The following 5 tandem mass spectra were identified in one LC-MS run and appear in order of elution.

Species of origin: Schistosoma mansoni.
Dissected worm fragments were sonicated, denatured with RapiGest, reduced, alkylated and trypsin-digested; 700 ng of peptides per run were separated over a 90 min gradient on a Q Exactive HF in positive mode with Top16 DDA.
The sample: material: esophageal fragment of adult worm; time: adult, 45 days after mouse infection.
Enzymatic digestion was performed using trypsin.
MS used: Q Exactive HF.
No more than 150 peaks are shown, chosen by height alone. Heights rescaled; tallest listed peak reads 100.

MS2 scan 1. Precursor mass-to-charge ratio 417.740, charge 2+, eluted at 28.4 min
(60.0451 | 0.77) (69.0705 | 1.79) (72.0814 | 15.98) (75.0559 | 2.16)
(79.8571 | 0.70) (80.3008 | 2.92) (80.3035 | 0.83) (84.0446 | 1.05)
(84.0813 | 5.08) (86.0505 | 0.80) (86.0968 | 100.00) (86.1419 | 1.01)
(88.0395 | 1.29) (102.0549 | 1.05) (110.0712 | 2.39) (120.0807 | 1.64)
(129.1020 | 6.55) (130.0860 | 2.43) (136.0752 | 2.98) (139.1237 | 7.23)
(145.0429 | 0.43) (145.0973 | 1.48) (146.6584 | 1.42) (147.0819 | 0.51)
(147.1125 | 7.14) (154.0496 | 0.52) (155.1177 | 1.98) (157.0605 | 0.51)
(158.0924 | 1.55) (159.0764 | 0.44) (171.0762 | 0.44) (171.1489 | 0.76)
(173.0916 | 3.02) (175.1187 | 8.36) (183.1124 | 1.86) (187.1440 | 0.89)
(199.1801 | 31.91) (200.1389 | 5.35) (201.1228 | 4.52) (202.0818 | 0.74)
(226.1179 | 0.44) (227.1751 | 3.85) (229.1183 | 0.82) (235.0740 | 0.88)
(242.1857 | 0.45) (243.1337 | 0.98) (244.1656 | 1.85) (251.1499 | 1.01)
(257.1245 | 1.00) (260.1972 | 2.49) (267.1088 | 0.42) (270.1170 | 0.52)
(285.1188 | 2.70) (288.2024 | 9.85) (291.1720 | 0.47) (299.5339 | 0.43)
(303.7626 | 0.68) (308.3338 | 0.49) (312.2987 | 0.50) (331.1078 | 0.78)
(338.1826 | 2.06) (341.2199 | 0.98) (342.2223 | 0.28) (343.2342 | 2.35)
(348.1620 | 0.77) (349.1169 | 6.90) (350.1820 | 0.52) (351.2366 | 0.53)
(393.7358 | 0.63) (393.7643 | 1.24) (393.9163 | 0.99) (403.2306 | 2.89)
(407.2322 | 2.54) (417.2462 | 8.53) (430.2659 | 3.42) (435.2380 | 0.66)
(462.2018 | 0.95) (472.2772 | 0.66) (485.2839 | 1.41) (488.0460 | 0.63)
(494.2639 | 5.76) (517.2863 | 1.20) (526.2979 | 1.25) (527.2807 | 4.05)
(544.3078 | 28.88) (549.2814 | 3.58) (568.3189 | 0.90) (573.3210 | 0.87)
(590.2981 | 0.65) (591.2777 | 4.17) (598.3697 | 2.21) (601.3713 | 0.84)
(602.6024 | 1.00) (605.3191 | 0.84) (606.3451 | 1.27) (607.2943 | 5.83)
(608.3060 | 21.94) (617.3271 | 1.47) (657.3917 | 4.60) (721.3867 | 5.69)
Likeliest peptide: LINSM(+15.99)LK, 99%
Neutral mass: 833.465 Da
Peak identities: 60.0451 S immonium; 84.0813 K-NH3 immonium; 86.0968 L/I immonium; 129.1020 y1-H2O; 130.0860 y1-NH3; 147.1125 y1; 199.1801 a2; 202.0818 int(NS); 227.1751 b2; 235.0740 int(SM(+15.99)); 242.1857 y2-H2O; 260.1972 y2; 331.1078 int(NSM(+15.99)-H2O); 341.2199 b3; 342.2223 b3 M+1; 343.2342 y3-CH4SO; 349.1169 int(NSM(+15.99)); 407.2322 y3; 430.2659 y4-CH4SO; 462.2018 int(INSM(+15.99)); 494.2639 y4; 544.3078 y5-CH4SO; 590.2981 y5-H2O; 591.2777 y5-NH3; 608.3060 y5; 657.3917 y6-CH4SO; 721.3867 y6

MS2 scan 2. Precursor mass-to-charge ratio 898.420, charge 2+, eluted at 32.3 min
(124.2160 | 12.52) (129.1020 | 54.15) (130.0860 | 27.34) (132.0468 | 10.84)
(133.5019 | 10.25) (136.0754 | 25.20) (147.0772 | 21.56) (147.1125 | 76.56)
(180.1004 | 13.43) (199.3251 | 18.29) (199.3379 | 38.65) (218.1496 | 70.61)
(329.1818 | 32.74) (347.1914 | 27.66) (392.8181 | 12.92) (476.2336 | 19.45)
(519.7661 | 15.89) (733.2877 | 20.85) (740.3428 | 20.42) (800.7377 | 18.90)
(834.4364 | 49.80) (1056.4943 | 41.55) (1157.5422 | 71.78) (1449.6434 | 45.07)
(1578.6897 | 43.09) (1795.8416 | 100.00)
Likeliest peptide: ADLEEQRDVTYEEAK, 90%
Neutral mass: 1794.825 Da
Peak identities: 129.1020 y1-H2O; 130.0860 y1-NH3; 136.0754 Y immonium; 147.1125 y1; 218.1496 y2; 329.1818 y3-H2O; 347.1914 y3; 476.2336 y4; 740.3428 y6; 1056.4943 b9; 1157.5422 b10; 1449.6434 b12; 1578.6897 b13; 1795.8416 prec

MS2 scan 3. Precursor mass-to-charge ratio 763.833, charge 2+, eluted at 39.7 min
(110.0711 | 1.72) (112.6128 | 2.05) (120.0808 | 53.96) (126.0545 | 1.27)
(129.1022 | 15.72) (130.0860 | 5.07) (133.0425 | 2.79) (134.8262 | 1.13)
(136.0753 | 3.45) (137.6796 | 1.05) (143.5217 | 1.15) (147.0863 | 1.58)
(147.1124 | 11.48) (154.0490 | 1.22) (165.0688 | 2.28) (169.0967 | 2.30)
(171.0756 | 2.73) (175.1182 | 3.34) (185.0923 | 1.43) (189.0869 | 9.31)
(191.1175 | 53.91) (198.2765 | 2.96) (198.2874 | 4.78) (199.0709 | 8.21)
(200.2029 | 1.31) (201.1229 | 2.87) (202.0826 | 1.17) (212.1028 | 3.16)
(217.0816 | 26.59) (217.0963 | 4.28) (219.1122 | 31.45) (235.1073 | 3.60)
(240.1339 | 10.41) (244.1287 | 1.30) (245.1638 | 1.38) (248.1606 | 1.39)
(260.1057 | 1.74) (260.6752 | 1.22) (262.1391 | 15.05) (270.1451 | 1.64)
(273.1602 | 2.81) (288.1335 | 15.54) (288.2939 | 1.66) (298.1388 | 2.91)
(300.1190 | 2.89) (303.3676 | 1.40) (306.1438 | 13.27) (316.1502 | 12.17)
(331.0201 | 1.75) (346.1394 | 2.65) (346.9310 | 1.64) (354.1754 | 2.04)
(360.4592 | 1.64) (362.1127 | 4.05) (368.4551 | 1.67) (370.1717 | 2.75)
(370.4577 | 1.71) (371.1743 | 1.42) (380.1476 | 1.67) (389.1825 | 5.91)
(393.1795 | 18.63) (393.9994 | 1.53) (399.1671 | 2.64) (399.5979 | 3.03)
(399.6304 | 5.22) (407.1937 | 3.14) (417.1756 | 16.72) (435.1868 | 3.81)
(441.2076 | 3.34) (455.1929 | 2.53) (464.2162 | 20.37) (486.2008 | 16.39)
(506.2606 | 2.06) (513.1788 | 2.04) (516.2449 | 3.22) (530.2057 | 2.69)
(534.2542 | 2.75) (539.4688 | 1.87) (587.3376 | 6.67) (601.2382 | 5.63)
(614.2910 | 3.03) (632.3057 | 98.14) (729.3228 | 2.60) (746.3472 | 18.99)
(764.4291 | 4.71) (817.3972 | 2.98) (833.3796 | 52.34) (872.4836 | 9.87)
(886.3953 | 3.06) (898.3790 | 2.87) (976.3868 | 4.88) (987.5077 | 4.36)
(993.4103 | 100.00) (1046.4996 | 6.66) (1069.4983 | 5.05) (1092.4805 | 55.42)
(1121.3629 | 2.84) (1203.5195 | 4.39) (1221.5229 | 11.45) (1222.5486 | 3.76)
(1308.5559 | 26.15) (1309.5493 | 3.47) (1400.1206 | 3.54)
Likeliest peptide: AFSEVC(+57.02)SNPAAMDK, 99%
Neutral mass: 1525.651 Da
Peak identities: 120.0808 F immonium; 129.1022 y1-H2O; 130.0860 y1-NH3; 133.0425 C(cam) immonium; 147.1124 y1; 169.0967 int(PA); 189.0869 int(SE-CO); 191.1175 a2; 199.0709 int(SE-H2O); 202.0826 int(SN); 212.1028 int(NP); 217.0816 int(SE); 217.0963 int(FS-H2O); 219.1122 b2; 235.1073 int(FS); 240.1339 int(PAA); 244.1287 y2-H2O; 260.1057 int(VC(+57.02)); 262.1391 y2; 288.1335 b3-H2O; 298.1388 int(SEV-H2O); 306.1438 b3; 316.1502 int(SEV); 354.1754 int(NPAA); 362.1127 int(C(+57.02)SN); 370.1717 int(SNPA); 371.1743 int(PAAM); 393.1795 y3; 407.1937 a4; 417.1756 b4-H2O; 435.1868 b4; 464.2162 y4; 486.2008 int(PAAMD); 506.2606 a5; 516.2449 b5-H2O; 534.2542 b5; 614.2910 y6-H2O; 632.3057 y6; 729.3228 y7-NH3; 746.3472 y7; 833.3796 y8; 976.3868 y9-NH3; 993.4103 y9; 1092.4805 y10; 1203.5195 y11-H2O; 1221.5229 y11; 1308.5559 y12; 1309.5493 y12 M+1

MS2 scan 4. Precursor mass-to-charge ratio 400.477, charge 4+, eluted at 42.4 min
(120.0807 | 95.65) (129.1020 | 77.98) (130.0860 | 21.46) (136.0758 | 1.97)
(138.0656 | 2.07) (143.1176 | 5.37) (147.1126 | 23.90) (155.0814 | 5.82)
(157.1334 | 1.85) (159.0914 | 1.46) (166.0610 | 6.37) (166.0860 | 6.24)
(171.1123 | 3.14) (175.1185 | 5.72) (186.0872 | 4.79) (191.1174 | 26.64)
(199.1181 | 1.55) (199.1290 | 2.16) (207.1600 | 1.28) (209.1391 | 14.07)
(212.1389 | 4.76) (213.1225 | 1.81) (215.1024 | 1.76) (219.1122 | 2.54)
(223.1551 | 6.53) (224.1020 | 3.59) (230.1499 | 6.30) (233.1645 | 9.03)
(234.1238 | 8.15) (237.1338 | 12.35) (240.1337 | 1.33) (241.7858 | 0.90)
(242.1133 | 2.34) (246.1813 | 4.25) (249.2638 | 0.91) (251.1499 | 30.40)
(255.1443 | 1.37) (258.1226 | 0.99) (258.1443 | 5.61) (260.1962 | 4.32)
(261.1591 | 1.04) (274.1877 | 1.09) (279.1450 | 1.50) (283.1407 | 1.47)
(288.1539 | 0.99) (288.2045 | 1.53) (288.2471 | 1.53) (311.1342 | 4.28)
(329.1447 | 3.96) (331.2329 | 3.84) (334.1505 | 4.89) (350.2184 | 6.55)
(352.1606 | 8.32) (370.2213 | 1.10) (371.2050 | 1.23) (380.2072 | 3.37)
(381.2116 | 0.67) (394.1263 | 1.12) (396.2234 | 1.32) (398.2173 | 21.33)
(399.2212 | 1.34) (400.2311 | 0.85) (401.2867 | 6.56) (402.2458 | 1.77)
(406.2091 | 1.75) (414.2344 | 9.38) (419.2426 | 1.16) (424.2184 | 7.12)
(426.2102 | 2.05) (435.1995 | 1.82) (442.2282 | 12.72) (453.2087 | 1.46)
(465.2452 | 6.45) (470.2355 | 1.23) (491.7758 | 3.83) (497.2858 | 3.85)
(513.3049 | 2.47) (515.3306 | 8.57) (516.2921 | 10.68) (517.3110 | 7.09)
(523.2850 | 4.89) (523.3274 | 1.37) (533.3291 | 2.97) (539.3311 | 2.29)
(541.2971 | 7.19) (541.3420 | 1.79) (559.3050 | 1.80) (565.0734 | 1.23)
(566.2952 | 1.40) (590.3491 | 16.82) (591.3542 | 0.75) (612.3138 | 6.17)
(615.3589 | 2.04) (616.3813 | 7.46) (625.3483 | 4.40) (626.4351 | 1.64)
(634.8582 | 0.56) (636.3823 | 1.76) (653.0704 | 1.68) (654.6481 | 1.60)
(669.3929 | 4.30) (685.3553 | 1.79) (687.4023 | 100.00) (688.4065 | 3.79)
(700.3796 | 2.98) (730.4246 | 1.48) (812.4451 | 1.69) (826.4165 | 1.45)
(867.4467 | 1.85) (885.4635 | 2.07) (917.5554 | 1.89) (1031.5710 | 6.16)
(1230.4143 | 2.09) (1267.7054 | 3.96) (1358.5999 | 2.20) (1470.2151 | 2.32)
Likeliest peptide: AFLHVDTKPGSSLVK, 99%
Neutral mass: 1597.879 Da
Peak identities: 120.0807 F immonium; 129.1020 y1-H2O; 130.0860 y1-NH3; 147.1126 y1; 155.0814 int(PG); 191.1174 a2; 209.1391 int(HV-CO); 212.1389 int(TK-H2O); 215.1024 int(VD); 219.1122 b2; 223.1551 int(LH-CO); 224.1020 int(PGS-H2O); 230.1499 int(TK); 233.1645 int(FL-CO); 237.1338 int(HV); 242.1133 int(PGS); 246.1813 y2; 251.1499 int(LH); 261.1591 int(FL); 288.1539 int(SSL); 329.1447 int(PGSS); 350.2184 int(LHV); 352.1606 int(HVD); 396.2234 prec-NH3^4+; 398.2173 int(FLH); 399.2212 int(FLH) M+1; 442.2282 int(DTKP); 453.2087 int(HVDT); 465.2452 int(LHVD); 497.2858 int(FLHV); 516.2921 y10^2+; 533.3291 y5; 541.2971 int(PGSSLV); 590.3491 y6; 591.3542 y6 M+1; 625.3483 y12-H2O^2+; 669.3929 y7-H2O; 687.4023 y7; 688.4065 y7 M+1; 1031.5710 y10; 1267.7054 y12

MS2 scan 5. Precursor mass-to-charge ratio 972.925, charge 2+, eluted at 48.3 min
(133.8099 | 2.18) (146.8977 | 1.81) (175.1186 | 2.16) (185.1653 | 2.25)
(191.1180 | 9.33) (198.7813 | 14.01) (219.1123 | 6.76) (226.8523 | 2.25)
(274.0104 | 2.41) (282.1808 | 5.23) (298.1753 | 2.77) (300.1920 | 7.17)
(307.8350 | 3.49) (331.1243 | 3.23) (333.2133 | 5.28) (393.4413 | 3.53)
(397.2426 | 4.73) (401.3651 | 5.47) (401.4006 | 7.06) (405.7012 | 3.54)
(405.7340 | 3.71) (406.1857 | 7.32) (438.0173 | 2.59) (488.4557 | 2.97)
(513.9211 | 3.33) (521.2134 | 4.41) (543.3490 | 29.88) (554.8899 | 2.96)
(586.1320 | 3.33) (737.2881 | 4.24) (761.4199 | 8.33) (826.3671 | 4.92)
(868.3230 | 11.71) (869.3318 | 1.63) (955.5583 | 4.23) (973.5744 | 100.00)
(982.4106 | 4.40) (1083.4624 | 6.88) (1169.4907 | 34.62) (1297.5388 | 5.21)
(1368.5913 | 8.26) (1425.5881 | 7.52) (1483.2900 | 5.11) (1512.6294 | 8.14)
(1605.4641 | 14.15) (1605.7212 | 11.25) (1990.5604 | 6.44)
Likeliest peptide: AFVDSGAQSTIMSEDC(+57.02)AR, 99%
Neutral mass: 1943.835 Da
Peak identities: 175.1186 y1; 191.1180 a2; 219.1123 b2; 331.1243 int(DSGA); 406.1857 y3; 521.2134 y4; 737.2881 y6; 868.3230 y7; 869.3318 y7 M+1; 1169.4907 y10; 1297.5388 y11; 1368.5913 y12; 1425.5881 y13; 1512.6294 y14